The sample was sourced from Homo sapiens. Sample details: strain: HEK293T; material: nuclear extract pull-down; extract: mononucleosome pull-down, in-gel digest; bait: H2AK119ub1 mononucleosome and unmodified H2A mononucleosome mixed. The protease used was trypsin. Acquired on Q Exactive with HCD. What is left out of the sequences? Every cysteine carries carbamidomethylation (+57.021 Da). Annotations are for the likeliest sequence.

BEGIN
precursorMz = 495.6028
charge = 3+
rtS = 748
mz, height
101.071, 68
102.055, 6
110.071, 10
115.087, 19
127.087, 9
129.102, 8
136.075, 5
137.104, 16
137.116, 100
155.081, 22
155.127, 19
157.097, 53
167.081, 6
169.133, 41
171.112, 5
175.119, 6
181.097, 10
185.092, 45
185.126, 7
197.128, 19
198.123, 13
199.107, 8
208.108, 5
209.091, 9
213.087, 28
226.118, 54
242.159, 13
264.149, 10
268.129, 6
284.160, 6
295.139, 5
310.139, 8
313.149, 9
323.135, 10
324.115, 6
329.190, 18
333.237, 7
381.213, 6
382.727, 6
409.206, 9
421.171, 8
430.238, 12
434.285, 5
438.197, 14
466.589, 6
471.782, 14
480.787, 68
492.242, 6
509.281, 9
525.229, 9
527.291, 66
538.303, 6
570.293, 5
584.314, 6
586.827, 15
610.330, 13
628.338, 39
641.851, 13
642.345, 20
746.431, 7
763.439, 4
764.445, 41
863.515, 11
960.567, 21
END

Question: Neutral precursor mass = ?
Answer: Taking the proton mass 1.00728 off the m/z and then multiplying by 3 gives 1483.787 Da.

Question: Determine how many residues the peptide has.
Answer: Its length is 14 residues.

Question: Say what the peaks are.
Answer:
- immonium Q, 101.071
- y1-H2O, 137.116
- y1, 155.127
- a2, 157.097
- b2-H2O, 167.081
- internal PV-CO, 169.133
- internal TP-CO, 171.112
- internal TP-H2O, 181.097
- b2, 185.092
- internal PV, 197.128
- internal PQ-CO, 198.123
- internal TP, 199.107
- internal PD, 213.087
- internal PQ, 226.118
- y2, 242.159
- y5++, 264.149
- b3-H2O, 295.139
- internal PDP, 310.139
- b3, 313.149
- y3, 329.190
- internal PVK(+8), 333.237
- y7++, 382.727
- internal PDPV, 409.206
- y4, 430.238
- internal PVK(+8)T, 434.285
- internal PQPD, 438.197
- y13+++, 466.589
- y9-H2O++, 471.782
- y9++, 480.787
- y5-H2O, 509.281
- b5, 525.229
- y5, 527.291
- y10++, 538.303
- b11-NH3++, 570.293
- y11++, 586.827
- y6-H2O, 610.330
- y6, 628.338
- y12-H2O++, 641.851
- y12-NH3++, 642.345
- y7-H2O, 746.431
- y7, 764.445
- y8, 863.515
- y9, 960.567

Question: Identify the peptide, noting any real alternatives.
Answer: {"SPQPDPVK(+8)TPTSSK(+8)": "99%"}